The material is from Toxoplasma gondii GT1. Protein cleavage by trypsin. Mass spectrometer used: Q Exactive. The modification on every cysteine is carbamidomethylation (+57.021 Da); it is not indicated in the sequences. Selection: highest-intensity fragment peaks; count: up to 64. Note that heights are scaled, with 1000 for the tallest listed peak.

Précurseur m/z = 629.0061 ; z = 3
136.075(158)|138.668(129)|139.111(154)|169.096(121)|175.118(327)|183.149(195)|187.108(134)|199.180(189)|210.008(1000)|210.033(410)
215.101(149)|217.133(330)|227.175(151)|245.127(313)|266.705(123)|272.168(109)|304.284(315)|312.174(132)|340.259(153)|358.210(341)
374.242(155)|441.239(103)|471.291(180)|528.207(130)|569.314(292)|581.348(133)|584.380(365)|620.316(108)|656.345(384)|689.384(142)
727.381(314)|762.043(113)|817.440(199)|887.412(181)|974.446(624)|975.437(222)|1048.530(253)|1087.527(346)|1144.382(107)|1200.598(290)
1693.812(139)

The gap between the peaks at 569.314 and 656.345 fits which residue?
The gap amounts to 87.031; the matching residue is serine (S) at residue mass 87.032.

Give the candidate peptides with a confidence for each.
VDPFLLLLSCASSAVHR [0.99]

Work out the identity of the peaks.
974.45 is y9 | 656.35 is y6 | 584.38 is internal PFLLL | 1087.53 is y10 | 358.21 is internal PFL | 175.12 is y1 | 727.38 is y7 | 569.31 is y5 | 1200.60 is y11 | 887.41 is y8 | 471.29 is internal PFLL | 374.24 is internal FLL | 340.26 is internal LLL | 215.10 is b2 | 187.11 is a2 | 312.17 is y2

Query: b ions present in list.
b2.

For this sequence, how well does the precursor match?
The m/z calculates to 629.0049, so the error is +2.0 ppm.